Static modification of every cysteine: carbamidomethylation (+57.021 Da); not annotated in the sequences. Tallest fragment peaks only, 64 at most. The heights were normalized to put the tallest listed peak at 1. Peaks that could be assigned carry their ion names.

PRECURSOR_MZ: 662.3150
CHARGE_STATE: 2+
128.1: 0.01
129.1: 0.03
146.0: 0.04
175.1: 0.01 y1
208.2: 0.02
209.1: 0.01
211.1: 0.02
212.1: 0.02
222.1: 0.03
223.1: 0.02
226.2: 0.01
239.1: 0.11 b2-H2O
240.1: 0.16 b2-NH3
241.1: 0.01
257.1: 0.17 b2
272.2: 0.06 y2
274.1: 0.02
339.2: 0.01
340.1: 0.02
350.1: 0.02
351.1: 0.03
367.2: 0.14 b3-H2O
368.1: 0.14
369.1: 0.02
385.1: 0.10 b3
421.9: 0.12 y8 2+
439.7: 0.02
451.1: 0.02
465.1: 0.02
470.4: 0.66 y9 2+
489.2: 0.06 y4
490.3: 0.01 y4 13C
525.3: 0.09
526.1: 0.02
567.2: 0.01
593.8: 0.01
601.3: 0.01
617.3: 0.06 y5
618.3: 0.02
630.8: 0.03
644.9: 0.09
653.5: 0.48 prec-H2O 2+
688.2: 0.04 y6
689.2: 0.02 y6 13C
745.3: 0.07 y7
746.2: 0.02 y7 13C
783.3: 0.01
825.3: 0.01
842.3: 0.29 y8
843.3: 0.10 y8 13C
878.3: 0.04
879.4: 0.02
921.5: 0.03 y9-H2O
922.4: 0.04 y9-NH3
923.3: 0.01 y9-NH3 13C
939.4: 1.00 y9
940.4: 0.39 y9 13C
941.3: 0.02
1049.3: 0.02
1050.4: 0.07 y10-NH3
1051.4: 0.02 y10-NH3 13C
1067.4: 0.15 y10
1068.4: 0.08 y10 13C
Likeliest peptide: QQQPPGAQGCPR
Chance of being right: 99%
Other candidates: nothing close
Mods: only the fixed ones | Chemical formula: C53H86N20O18S | Theoretical neutral mass: 1322.6150 Da | Mass error: +0.4 ppm | Intensity explained: 83% | Bond coverage: 9 of 11 | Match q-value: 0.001 | Source protein: Uncharacterized protein CXorf49 (CXorf49, A8MYA2) | Protein's organism: Homo sapiens | Precursor neutral mass: 1322.615 Da | Order taken from the database: G9-C10

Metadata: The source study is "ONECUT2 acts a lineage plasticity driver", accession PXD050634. Sample organism: Homo sapiens. Proteins were proteolysed with trypsin. Recorded on Orbitrap Fusion Lumos. Fragment tolerance: 0.5 m/z.